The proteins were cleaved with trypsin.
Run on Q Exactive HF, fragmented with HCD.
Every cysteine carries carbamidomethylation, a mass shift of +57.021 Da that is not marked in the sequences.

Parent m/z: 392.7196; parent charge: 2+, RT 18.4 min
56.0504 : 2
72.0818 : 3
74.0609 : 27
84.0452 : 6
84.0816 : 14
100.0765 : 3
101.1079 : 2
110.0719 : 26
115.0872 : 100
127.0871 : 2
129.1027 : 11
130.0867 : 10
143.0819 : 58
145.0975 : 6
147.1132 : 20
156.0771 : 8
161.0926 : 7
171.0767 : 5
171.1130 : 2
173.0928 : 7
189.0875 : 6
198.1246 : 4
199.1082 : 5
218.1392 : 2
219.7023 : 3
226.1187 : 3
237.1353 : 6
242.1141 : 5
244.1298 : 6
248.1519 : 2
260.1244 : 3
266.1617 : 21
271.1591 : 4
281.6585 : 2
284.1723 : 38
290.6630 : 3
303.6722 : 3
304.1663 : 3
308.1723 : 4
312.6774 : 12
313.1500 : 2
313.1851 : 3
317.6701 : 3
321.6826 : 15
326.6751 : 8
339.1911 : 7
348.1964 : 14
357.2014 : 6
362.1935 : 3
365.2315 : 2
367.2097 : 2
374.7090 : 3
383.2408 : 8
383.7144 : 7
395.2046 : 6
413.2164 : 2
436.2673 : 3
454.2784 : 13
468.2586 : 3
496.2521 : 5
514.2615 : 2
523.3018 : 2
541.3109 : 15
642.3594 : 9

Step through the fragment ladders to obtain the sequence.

Precursor m/z = 392.7196, charge = 2+, neutral mass = 783.425 Da.

y-ion series, C-terminus onward, starting at 19.018 (water plus a proton):
y1 147.1132: +128.0954 = K
y2 284.1723: +137.0591 = H
y3 383.2408: +99.0685 = V
y4 454.2784: +71.0376 = A
y5 541.3109: +87.0325 = S
y6 642.3594: +101.0485 = T
Subtracting the last y ion from MH+: 142.07 = possibly A + A

b series read N-terminus first; origin at a proton (1.007):
b2 143.0819: +142.0746 = possibly A + A
b3 244.1298: +101.0479 = T

Reading, N- to C-terminus: <142.0746>TSAVHK (unresolved stretches are given as masses).

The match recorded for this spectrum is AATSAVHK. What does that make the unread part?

The gap of 142.0746 is AA, calculated 142.074.
Whole peptide: calculated 783.424 Da, measured 783.425.

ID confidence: 99%
Interpreted peaks: 72.0818: imm V; 74.0609: imm T; 84.0816: imm K-NH3; 101.1079: imm K; 110.0719: imm H; 115.0872: a2; 129.1027: y1-H2O; 130.0867: y1-NH3; 143.0819: b2; 145.0975: AT-CO internal; 147.1132: y1; 161.0926: TS-CO internal; 171.0767: TS-H2O internal; 171.1130: AV internal; 173.0928: AT internal; 189.0875: TS internal; 226.1187: b3-H2O; 237.1353: VH internal; 242.1141: ATS-H2O internal; 244.1298: b3; 260.1244: ATS internal; 266.1617: y2-H2O; 271.1591: y5++; 284.1723: y2; 308.1723: AVH internal; 312.6774: y6-H2O++; 313.1500: b4-H2O; 321.6826: y6++; 348.1964: y7-H2O++; 357.2014: y7++; 365.2315: y3-H2O; 383.2408: y3; 383.7144: p-H2O++; 395.2046: SAVH internal; 436.2673: y4-H2O; 454.2784: y4; 523.3018: y5-H2O; 541.3109: y5; 642.3594: y6